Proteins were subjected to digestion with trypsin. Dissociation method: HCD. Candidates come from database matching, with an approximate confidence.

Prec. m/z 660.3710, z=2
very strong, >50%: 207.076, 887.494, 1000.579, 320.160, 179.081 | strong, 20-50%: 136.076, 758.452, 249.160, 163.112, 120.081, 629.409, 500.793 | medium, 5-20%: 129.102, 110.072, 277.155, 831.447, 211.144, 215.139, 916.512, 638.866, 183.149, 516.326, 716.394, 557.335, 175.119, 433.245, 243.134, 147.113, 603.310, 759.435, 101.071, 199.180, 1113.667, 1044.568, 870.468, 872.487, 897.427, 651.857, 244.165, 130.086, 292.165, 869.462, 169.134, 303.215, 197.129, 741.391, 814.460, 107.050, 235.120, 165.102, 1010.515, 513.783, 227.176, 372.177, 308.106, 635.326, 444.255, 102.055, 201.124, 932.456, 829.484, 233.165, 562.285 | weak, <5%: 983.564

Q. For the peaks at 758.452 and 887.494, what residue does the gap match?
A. The gap is 129.042, which matches glutamate (E), residue mass 129.043.

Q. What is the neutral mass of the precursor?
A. The calculation (m/z − 1.00728) × 2 returns 1318.727 Da.

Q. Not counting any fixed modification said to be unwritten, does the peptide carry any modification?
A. Yes. Modification entry: carbamylation on the N-terminus.

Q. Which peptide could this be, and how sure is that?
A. [Carbamyl]-YIIEELNVRK
Certainty: almost certain
Other candidates: none

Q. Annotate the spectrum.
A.
b1+	207.076
y7+	887.494
y8+	1000.579
b2+	320.160
a1+	179.081
imm(Y)	136.076
y6+	758.452
y5+	629.409
y8++	500.793
y1-H2O+	129.102
int IE-CO	215.139
y4+	516.326
y9++	557.335
b3+	433.245
int IE	243.134
y1+	147.113
int II-CO	199.180
y9+	1113.667
y7-NH3+	870.468
precursor-NH3++	651.857
y1-NH3+	130.086
a2+	292.165
y2+	303.215
int II	227.176
int IEE	372.177
y7++	444.255
imm(E)	102.055
b4+	562.285

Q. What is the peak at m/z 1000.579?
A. That peak, m/z 1000.579, is y8+: the last 8 residues (IEELNVRK), charge 1+.

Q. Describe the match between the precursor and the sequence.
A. Using the theoretical m/z of 660.3695, one obtains an error of +2.2 ppm.

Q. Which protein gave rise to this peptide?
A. Isoleucine--tRNA ligase, cytoplasmic (IARS1, P41252), residues 869 to 878.